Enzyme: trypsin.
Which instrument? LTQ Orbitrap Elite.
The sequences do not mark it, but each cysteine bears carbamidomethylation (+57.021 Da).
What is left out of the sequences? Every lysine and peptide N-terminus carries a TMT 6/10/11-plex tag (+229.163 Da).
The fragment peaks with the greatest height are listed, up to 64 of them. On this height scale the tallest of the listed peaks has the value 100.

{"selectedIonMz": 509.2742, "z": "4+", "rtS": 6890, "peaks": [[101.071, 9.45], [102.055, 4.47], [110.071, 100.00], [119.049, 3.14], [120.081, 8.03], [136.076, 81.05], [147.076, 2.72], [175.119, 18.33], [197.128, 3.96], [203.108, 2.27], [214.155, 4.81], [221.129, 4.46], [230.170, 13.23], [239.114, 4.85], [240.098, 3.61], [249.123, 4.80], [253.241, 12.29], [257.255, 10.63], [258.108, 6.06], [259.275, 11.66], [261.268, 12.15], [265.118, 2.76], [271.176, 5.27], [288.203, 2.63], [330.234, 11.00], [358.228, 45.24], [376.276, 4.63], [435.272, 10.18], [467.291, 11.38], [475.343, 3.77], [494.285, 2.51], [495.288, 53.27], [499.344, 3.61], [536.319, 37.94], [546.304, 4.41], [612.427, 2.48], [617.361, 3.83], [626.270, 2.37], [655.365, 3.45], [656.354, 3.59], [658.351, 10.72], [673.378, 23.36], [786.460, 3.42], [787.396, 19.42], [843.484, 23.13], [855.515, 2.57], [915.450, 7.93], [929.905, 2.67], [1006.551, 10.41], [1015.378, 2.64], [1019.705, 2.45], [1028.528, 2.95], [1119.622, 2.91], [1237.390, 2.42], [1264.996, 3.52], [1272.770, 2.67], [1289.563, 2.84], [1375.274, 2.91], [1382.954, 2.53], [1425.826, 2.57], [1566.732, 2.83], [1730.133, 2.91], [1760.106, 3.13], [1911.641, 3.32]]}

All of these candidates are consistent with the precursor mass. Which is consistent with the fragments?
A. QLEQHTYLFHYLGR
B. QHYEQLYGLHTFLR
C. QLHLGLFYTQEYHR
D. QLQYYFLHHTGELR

Pick B, QHYEQLYGLHTFLR. Matched b and y ion counts: 2 for A, 15 for B, 2 for C and 3 for D.

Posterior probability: 99%
Peak labels: 110.071 is imm. H, 136.076 is imm. Y, 495.288 is b2, 358.228 is b1, 536.319 is y4, 673.378 is y5, 843.484 is y7, 787.396 is b4, 175.119 is y1, 230.170 is whole tag, 467.291 is a2, 330.234 is a1, 658.351 is b3, 1006.551 is y8, 435.272 is y3, 101.071 is imm. Q, 120.081 is imm. F, 915.450 is b5, 258.108 is EQ internal, 271.176 is y2-NH3, 239.114 is HT internal, 249.123 is TF internal, 102.055 is imm. E, 221.129 is TF-CO internal, 240.098 is EQ-H2O internal, 656.354 is y5-NH3, 655.365 is y5-H2O, 786.460 is y6, 1028.528 is b6, 1119.622 is y9, 288.203 is y2